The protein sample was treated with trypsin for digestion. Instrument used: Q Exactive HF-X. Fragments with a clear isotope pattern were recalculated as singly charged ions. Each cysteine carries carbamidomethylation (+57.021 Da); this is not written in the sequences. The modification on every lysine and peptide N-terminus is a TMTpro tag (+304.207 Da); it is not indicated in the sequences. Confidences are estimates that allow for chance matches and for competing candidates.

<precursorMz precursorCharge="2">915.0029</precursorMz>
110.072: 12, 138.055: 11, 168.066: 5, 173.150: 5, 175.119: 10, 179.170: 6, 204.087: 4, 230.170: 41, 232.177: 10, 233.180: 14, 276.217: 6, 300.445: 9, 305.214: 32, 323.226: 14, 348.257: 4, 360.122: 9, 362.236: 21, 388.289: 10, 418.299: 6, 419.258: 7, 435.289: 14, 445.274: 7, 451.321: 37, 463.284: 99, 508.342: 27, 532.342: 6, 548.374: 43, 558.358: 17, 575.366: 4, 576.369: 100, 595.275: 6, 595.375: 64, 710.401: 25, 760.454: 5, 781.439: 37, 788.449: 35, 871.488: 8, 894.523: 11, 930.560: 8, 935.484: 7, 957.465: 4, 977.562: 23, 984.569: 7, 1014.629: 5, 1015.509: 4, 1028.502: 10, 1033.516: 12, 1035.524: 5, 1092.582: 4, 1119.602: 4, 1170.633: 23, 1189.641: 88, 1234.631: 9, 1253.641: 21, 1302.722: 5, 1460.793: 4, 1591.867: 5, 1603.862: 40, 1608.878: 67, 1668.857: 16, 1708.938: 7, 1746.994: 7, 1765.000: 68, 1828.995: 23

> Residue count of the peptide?
The peptide is 12 residues long.

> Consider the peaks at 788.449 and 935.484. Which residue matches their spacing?
Taking the difference yields 147.035, in agreement with methionine (M) with oxidation, residue mass 147.035.

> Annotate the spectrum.
  451.321 y1
  508.342 y2
  595.375 y3
  710.401 y4
  781.439 y5
  894.523 y6
  1253.641 y9
  362.236 b1
  463.284 b2
  576.369 b3
  788.449 b5
  935.484 b6
  1119.602 b8
  1234.631 b9
  977.562 y7-64
  1092.582 y8-64
  1189.641 y9-64
  1302.722 y10-64
  445.274 b2-18
  558.358 b3-18
  871.488 b6-64
  984.569 b7-64
  1170.633 b9-64
  435.289 a2
  548.374 a3
  760.454 a5
  1828.995 p
  360.122 PDM[+15.9949] internal
  305.214 tag ion

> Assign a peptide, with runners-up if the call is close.
GTIPDM[+15.9949]IADSGK
Match confidence: 0.99

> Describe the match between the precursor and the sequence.
The m/z calculates to 915.0021, so the error is +0.8 ppm.

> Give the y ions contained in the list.
y1, y2, y3, y4, y5, y6 and y9.